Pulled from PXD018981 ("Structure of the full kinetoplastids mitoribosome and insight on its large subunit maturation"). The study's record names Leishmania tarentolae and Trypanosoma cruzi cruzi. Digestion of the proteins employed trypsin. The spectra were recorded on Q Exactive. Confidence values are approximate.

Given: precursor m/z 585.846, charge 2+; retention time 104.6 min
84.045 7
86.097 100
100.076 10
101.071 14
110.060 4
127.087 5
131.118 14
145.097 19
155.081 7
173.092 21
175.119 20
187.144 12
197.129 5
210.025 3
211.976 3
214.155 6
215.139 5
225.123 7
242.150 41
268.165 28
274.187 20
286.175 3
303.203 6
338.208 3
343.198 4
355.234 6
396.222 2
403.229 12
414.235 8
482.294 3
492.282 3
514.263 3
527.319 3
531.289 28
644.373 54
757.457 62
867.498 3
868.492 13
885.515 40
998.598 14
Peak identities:
175.119: y1 +R
274.187: y2 +V
403.229: y3 +E
531.289: y4 +Q
644.373: y5 +L
757.457: y6 +L
885.515: y7 +Q
998.598: y8 +L
173.092: b2 +AT
286.175: b3 +L
414.235: b4 +Q
527.319: b5 +L
514.263: y4-NH3
867.498: y7-H2O
868.492: y7-NH3
155.081: b2-H2O
268.165: b3-H2O
396.222: b4-H2O
145.097: a2
187.144: internal TL-CO
197.129: internal TL-H2O
214.155: internal LQ-CO
215.139: internal TL
242.150: internal LQ
343.198: internal TLQ
355.234: internal LQL
84.045: immonium E-H2O
86.097: immonium L/I
101.071: immonium Q
Suggested sequence: ATLQLLQEVR
Confidence in the match: 99%
Modifications: none; Explained intensity: 91%; Protein: Enoyl-CoA hydratase/isomerase domain-containing protein (LtaPh_3633800, A0A640KUU3); Protein's organism: Leishmania tarentolae; Observed mass: 1169.677 Da; Residues whose order the peaks leave open: A1-T2